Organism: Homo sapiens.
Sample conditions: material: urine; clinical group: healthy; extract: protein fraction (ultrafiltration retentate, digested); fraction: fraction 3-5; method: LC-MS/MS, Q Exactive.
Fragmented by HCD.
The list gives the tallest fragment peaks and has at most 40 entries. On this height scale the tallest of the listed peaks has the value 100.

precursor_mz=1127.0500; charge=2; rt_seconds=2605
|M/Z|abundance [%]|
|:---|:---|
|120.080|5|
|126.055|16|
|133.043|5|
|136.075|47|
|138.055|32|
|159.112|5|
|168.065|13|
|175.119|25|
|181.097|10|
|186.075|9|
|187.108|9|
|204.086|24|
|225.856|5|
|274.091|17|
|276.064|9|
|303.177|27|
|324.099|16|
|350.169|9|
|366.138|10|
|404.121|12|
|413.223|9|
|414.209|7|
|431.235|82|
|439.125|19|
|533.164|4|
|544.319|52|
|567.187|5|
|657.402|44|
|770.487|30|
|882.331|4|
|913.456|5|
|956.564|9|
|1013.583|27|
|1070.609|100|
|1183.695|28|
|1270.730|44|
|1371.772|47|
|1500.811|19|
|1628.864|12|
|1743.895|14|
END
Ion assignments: 133.043: imm. C(cam) | 136.075: imm. Y | 159.112: a2 | 175.119: y1 | 187.108: b2 | 276.064: internal C[+57.0215]D | 303.177: y2 | 324.099: internal YC[+57.0215] | 350.169: b3 | 404.121: internal C[+57.0215]DQ | 413.223: y3-H2O | 414.209: y3-NH3 | 431.235: y3 | 439.125: internal YC[+57.0215]D | 533.164: internal C[+57.0215]DQE | 544.319: y4 | 567.187: internal YC[+57.0215]DQ | 657.402: y5 | 770.487: y6 | 882.331: b7 | 956.564: y7 | 1013.583: y8 | 1070.609: y9 | 1183.695: y10 | 1270.730: y11 | 1371.772: y12 | 1500.811: y13 | 1628.864: y14 | 1743.895: y15
Call: SVYC[+57.0215]DQETSLGGWLLIQQR, probability 99%
PTMs: carbamidomethylation on C4
Molecular formula: C98H153N27O32S
Monoisotopic mass: 2252.0896 Da
Mass error: -1.8 ppm
Explained intensity: 83%
Source protein: Fibrinogen alpha chain (FGA, P02671)
Taxon: Homo sapiens
Neutral mass: 2252.085 Da
Residues the ladder does not order: S1-V2